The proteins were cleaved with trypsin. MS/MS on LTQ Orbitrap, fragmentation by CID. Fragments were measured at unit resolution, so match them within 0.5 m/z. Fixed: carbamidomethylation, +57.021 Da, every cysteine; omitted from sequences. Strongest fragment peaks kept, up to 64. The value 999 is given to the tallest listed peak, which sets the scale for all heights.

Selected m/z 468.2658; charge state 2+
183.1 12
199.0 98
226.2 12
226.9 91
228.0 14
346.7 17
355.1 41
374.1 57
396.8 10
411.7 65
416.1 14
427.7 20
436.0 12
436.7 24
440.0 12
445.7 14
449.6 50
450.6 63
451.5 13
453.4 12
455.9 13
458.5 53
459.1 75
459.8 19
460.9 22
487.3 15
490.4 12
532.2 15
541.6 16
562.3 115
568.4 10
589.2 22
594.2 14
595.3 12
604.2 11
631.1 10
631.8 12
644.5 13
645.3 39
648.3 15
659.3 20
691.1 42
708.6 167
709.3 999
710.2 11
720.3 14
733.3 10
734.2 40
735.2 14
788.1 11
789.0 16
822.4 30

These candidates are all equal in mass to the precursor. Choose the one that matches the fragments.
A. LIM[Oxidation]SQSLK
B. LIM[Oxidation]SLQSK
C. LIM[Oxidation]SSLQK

A

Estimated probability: 99%
Assigned peaks: 709.3 y6; 562.3 y5; 199.0 a2; 226.9 b2; 459.1 p-H2O++; 411.7 y7++; 374.1 b3; 691.1 y6-H2O; 355.1 y6++; 822.4 y7; 460.9 b4; 589.2 b5; 710.2 y6 13C